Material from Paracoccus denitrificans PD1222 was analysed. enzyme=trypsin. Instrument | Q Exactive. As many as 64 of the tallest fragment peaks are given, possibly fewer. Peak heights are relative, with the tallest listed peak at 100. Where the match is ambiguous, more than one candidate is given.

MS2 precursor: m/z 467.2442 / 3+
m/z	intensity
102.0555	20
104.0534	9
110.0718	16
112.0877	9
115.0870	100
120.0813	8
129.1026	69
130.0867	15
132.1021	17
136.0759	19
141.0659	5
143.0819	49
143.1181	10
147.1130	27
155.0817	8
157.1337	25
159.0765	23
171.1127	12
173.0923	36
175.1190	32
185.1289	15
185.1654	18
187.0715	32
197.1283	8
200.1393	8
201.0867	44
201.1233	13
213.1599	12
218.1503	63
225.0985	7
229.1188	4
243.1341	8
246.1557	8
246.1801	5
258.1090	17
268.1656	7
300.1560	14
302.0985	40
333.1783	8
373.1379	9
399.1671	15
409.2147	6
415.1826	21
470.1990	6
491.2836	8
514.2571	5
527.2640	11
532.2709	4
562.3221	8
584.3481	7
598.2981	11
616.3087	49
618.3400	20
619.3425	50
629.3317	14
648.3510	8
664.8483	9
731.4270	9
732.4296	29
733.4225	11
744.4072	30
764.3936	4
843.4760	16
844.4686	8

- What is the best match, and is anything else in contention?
  AADADLVKPWDAK 99%

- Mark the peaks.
  115.0870 → a2
129.1026 → y1-18
130.0867 → y1-17
143.0819 → b2
147.1130 → y1
200.1393 → y2-18
201.1233 → y2-17
218.1503 → y2
258.1090 → b3
300.1560 → ADL internal
302.0985 → DAD internal
333.1783 → y3
373.1379 → ADAD internal
399.1671 → PWD internal
415.1826 → DADL internal
527.2640 → KPWD internal
598.2981 → y5-18
616.3087 → y5
629.3317 → y11^2+
664.8483 → y12^2+
744.4072 → y6
843.4760 → y7

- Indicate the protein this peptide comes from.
  3-hydroxyacyl-CoA dehydrogenase (Pden_2871, A1B611), residues 210 to 222.